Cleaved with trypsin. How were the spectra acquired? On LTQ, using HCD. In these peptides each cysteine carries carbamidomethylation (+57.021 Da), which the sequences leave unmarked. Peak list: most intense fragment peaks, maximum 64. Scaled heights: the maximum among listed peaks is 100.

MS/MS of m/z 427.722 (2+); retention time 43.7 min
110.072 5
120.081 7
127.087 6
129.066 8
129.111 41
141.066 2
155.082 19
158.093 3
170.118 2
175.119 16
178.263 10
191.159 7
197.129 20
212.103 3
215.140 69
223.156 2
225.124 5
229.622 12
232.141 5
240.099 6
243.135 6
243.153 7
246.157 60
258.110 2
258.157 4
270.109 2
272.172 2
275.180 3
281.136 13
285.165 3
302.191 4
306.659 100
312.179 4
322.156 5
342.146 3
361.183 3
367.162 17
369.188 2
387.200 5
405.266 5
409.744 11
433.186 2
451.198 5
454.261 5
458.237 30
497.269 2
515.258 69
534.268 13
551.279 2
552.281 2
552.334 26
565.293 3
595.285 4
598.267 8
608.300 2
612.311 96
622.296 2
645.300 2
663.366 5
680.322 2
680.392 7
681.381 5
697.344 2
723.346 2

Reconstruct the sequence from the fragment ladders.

The precursor at m/z 427.722, charge 2+, has a neutral mass of 853.429 Da.

y series, C-terminal end first, starting from the mass of water plus a proton (19.018):
y1 175.119: +156.101 = R
y2 246.157: +71.038 = A
y3 361.183: +115.026 = D
y4 458.237: +97.054 = P
y5 515.258: +57.021 = G
y6 612.311: +97.053 = P
Between the last y ion and the whole peptide (MH+): 242.13 = a gap, perhaps E + L/I, or K + N

b series, read from the N-terminus, starting from a proton (1.007):
b2 243.135: +242.128 = a gap, perhaps E + L/I, or K + N
b(n) 680.322: +437.187 = an unresolved gap
What remains between the final b ion and the whole peptide (MH+, less water)? 156.10 = R

What the steps support is [gap 242.128]PGPDAR; they leave the rest open.

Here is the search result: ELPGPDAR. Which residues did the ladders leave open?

EL weighs 242.127, for the gap of 242.128.
The whole peptide comes to 853.429 Da, against 853.429 measured.

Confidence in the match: confident
Marked peaks: 306.66 is y6++; 612.31 is y6; 215.14 is a2; 515.26 is y5; 246.16 is y2; 458.24 is y4; 155.08 is int(PG); 367.16 is int(PGPD); 175.12 is y1; 229.62 is y4++; 243.14 is b2; 127.09 is int(PG-CO); 225.12 is b2-H2O; 595.29 is y6-NH3; 361.18 is y3; 158.09 is y1-NH3; 680.32 is b7; 270.11 is int(GPD)